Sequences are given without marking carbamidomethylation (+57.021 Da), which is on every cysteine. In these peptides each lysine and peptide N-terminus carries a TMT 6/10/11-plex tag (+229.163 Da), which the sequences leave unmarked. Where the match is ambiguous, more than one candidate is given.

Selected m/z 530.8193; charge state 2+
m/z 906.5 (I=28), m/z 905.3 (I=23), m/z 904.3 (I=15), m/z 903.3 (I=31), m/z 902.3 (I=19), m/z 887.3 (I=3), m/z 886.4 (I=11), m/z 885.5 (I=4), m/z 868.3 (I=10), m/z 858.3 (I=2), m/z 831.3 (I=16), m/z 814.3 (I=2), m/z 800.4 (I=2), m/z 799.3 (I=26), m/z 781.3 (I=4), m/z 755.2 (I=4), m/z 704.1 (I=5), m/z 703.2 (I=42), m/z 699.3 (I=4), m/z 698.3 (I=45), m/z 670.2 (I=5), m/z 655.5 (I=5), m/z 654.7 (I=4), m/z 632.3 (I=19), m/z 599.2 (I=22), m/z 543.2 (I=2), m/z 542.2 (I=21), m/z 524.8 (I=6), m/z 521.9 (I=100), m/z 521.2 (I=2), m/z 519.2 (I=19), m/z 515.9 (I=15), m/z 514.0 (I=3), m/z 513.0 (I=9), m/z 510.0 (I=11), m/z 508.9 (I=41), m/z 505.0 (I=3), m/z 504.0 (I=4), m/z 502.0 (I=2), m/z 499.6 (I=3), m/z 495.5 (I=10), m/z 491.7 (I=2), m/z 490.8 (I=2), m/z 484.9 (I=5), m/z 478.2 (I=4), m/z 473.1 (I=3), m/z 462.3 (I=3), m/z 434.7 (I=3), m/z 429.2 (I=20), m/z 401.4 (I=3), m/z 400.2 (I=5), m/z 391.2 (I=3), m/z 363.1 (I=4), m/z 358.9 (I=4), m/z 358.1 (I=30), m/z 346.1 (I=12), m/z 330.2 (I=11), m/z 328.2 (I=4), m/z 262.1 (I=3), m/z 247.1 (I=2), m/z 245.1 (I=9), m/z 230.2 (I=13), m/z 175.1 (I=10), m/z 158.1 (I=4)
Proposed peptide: QALGVTSR [99%]
PTMs: only the fixed ones | Elemental formula: C42[13C]4H82N13[15N]O14 | Monoisotopic mass: 1059.6239 Da | Precursor error: +0.1 ppm | Protein: Mitochondrial adenyl nucleotide antiporter SLC25A23 (Slc25a23, Q6GQS1) | Residues: 460-467 | Neutral mass: 1059.624 Da
Annotated peaks:
m/z 906.5 (I=28) <n/a>, m/z 905.3 (I=23) <n/a>, m/z 904.3 (I=15) <n/a>, m/z 903.3 (I=31) <n/a>, m/z 902.3 (I=19) <n/a>, m/z 887.3 (I=3) <b7 isotope>, m/z 886.4 (I=11) <b7>, m/z 885.5 (I=4) <n/a>, m/z 868.3 (I=10) <b7-H2O>, m/z 858.3 (I=2) <n/a>, m/z 831.3 (I=16) <n/a>, m/z 814.3 (I=2) <n/a>, m/z 800.4 (I=2) <b6 isotope>, m/z 799.3 (I=26) <b6>, m/z 781.3 (I=4) <b6-H2O>, m/z 755.2 (I=4) <n/a>, m/z 704.1 (I=5) <y7 isotope>, m/z 703.2 (I=42) <y7>, m/z 699.3 (I=4) <b5 isotope>, m/z 698.3 (I=45) <b5>, m/z 670.2 (I=5) <n/a>, m/z 655.5 (I=5) <n/a>, m/z 654.7 (I=4) <n/a>, m/z 632.3 (I=19) <y6>, m/z 599.2 (I=22) <b4>, m/z 543.2 (I=2) <b3 isotope>, m/z 542.2 (I=21) <b3>, m/z 524.8 (I=6) <n/a>, m/z 521.9 (I=100) <precursor-H2O 2+>, m/z 521.2 (I=2) <n/a>, m/z 519.2 (I=19) <y5>, m/z 515.9 (I=15) <n/a>, m/z 514.0 (I=3) <n/a>, m/z 513.0 (I=9) <n/a>, m/z 510.0 (I=11) <n/a>, m/z 508.9 (I=41) <n/a>, m/z 505.0 (I=3) <n/a>, m/z 504.0 (I=4) <n/a>, m/z 502.0 (I=2) <n/a>, m/z 499.6 (I=3) <n/a>, m/z 495.5 (I=10) <n/a>, m/z 491.7 (I=2) <n/a>, m/z 490.8 (I=2) <n/a>, m/z 484.9 (I=5) <n/a>, m/z 478.2 (I=4) <n/a>, m/z 473.1 (I=3) <n/a>, m/z 462.3 (I=3) <n/a>, m/z 434.7 (I=3) <n/a>, m/z 429.2 (I=20) <b2>, m/z 401.4 (I=3) <n/a>, m/z 400.2 (I=5) <n/a>, m/z 391.2 (I=3) <n/a>, m/z 363.1 (I=4) <y3>, m/z 358.9 (I=4) <n/a>, m/z 358.1 (I=30) <b1>, m/z 346.1 (I=12) <y3-NH3>, m/z 330.2 (I=11) <a1>, m/z 328.2 (I=4) <n/a>, m/z 262.1 (I=3) <y2>, m/z 247.1 (I=2) <n/a>, m/z 245.1 (I=9) <y2-NH3>, m/z 230.2 (I=13) <n/a>, m/z 175.1 (I=10) <y1>, m/z 158.1 (I=4) <n/a>

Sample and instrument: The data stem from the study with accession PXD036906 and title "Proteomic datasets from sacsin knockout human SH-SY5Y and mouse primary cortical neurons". Material from Mus musculus was analysed. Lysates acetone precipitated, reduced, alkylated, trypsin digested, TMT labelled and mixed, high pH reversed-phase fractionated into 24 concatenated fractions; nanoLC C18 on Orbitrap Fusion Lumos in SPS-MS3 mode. The peptides come from proteins digested with trypsin. The fragments were produced by CID. Expect fragment mass errors of up to 0.5 m/z.